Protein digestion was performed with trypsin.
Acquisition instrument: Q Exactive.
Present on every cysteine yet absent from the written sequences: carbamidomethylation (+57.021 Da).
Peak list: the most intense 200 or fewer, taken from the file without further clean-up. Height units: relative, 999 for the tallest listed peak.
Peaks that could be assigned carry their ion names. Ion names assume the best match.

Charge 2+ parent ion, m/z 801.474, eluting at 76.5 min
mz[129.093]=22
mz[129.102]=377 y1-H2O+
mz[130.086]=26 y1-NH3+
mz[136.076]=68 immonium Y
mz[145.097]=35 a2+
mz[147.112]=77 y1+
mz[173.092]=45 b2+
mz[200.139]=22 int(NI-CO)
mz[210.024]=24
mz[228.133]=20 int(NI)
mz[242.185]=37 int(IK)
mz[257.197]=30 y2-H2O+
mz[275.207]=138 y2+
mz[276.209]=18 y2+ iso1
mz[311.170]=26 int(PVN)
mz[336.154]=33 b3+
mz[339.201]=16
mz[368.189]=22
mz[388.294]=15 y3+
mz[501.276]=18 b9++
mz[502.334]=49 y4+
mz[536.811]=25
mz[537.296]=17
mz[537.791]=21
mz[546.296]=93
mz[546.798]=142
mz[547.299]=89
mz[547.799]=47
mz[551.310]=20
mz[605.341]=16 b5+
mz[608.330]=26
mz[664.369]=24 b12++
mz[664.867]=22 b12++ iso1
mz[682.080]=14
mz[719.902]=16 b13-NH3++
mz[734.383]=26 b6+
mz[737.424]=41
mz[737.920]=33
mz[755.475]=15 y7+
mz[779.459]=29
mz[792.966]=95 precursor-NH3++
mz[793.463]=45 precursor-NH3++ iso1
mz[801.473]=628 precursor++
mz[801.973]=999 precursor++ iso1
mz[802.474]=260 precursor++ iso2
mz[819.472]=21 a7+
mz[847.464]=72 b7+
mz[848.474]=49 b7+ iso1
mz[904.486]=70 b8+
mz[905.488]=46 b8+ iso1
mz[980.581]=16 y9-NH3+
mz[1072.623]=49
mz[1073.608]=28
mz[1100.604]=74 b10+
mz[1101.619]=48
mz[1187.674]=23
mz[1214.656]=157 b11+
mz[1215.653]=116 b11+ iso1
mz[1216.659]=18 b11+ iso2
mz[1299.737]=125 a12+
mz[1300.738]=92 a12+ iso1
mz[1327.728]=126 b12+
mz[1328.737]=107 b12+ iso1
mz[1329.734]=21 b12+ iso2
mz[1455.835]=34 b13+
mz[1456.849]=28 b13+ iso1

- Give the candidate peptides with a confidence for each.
  * TAYLREIGPVNIKK - 99%

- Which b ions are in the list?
  b2, b3, b5, b6, b7, b8, b9, b10, b11, b12 and b13.

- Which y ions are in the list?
  y1, y2, y3, y4 and y7.